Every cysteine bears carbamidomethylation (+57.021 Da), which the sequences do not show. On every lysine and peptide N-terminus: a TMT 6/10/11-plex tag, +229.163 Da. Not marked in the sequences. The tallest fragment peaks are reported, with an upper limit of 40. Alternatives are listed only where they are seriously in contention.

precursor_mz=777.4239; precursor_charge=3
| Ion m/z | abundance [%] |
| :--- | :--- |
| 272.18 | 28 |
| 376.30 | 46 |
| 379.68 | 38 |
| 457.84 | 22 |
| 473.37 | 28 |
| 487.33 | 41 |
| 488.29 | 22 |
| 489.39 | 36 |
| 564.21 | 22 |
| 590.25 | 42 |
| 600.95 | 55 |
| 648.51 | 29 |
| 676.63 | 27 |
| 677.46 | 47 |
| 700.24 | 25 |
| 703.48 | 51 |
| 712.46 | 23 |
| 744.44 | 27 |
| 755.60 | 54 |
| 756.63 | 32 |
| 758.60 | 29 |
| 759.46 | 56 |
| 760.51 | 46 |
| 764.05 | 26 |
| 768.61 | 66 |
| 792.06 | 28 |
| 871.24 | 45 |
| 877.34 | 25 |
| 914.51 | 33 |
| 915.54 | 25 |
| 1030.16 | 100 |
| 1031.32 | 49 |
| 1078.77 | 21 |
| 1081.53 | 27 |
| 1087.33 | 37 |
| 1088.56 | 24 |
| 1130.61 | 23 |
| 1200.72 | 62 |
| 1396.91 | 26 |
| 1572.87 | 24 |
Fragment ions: 272.18 [y2 +PR], 758.60 [y4 +KE], 379.68 [y4²⁺], 1200.72 [y8], 600.95 [y8²⁺], 700.24 [y10²⁺ +VV], 871.24 [y14²⁺], 590.25 [b4], 703.48 [b5 +I], 1130.61 [b10], 1572.87 [b14], 1030.16 [b16²⁺ +KE], 1078.77 [b17²⁺ +P], 914.51 [b8-H2O]
Peptide: STGDIAGTVVPETN(+0.98)KEPR
Confidence: 0.98
Mods: deamidation on N14; Molecular formula: C94[13C]8H170N24[15N]2O35; Monoisotopic mass: 2329.2531 Da; Precursor mass error: -1.4 ppm; Share of listed intensity explained: 39%; Cleavages seen: 7 of 17; Source protein: Tight junction protein 2 (TJP2, Q9UDY2); Residues: 461-478; Organism: Homo sapiens; Precursor neutral mass: 2329.250 Da; Order taken from the database: S1-D4, A6-T8, P11-N14, K15-E16

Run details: organism=Homo sapiens. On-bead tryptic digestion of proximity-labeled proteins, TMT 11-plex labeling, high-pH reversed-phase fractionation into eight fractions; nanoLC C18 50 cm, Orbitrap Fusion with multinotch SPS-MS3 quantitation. Proteins were proteolysed with trypsin. These are CID spectra acquired on Orbitrap Fusion. Fragment masses are of low resolution, good to about 0.5 m/z.